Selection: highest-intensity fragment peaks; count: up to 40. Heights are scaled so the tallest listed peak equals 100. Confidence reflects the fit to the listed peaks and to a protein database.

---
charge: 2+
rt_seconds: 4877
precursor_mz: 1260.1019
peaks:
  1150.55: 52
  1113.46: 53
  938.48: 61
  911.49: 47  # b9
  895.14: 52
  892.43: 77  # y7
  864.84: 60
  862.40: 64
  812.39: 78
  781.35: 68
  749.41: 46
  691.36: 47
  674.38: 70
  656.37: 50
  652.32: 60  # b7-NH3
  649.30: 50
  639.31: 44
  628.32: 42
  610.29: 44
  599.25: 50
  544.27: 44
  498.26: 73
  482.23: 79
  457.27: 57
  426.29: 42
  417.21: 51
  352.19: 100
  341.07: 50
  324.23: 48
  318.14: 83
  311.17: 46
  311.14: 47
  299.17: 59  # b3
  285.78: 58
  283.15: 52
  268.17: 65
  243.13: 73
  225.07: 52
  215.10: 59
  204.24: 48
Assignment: NLADAAIEINADSSLEPELENYK
Estimated confidence: 0.60
Observed mass: 2518.189 Da

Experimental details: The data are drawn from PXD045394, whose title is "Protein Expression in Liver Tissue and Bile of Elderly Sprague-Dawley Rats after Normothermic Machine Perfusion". Taxonomy: Rattus norvegicus. The study asks how donor age affects liver graft quality during normothermic ex vivo machine perfusion. Livers from 3- and 12-month-old rats were either perfused for 6 hours at 37 °C or kept in static cold storage as reference (6 per group). Liver tissue and bile after perfusion were analysed by label-free proteomics. Sample details: strain: Sprague-Dawley; material: liver tissue. Digested with trypsin. Analysis was carried out on impact II.